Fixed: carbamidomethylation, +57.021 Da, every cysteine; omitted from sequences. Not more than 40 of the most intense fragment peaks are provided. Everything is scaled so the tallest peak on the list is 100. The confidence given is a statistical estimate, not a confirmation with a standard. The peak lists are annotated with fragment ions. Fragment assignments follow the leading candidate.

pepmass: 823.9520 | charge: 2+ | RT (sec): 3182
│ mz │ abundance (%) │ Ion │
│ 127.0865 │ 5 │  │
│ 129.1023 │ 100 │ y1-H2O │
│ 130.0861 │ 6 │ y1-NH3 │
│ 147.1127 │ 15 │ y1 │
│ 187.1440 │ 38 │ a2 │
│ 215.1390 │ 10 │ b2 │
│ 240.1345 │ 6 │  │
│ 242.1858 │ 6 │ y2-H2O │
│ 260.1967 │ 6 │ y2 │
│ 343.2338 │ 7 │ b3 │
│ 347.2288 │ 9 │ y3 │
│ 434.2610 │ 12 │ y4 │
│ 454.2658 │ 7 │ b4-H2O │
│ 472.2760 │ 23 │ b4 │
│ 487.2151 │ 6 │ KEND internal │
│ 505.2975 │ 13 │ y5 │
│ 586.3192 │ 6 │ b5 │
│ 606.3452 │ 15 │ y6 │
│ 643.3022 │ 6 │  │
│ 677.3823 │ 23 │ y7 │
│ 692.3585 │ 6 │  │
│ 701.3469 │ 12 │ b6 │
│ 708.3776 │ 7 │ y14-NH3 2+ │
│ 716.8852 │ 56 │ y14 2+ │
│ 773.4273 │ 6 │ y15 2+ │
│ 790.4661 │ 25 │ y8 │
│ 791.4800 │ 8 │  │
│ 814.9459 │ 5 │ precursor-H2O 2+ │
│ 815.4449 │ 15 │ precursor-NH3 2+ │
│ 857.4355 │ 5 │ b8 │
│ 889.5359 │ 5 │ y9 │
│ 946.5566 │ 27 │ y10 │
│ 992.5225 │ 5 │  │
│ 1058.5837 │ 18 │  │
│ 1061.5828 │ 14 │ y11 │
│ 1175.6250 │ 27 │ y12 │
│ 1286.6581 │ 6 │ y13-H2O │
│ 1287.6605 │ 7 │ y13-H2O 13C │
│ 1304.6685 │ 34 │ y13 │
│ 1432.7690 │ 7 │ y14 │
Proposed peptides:
1. TLKENDGVIATASSLK 99%
Modified residues: none | Calculated monoisotopic mass: 1645.8887 Da | Mass error: +0.5 ppm | Neutral mass: 1645.889 Da | Stretches of unproven order: none

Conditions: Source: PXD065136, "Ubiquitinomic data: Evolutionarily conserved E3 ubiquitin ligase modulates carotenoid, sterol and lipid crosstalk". Organism of origin: Phaffia rhodozyma. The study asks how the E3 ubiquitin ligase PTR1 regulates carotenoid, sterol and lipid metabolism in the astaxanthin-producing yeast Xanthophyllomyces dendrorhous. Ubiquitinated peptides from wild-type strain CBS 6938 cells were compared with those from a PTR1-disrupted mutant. Proteins were subjected to digestion with trypsin. The spectra come from Q Exactive HF-X, and fragmentation was by HCD.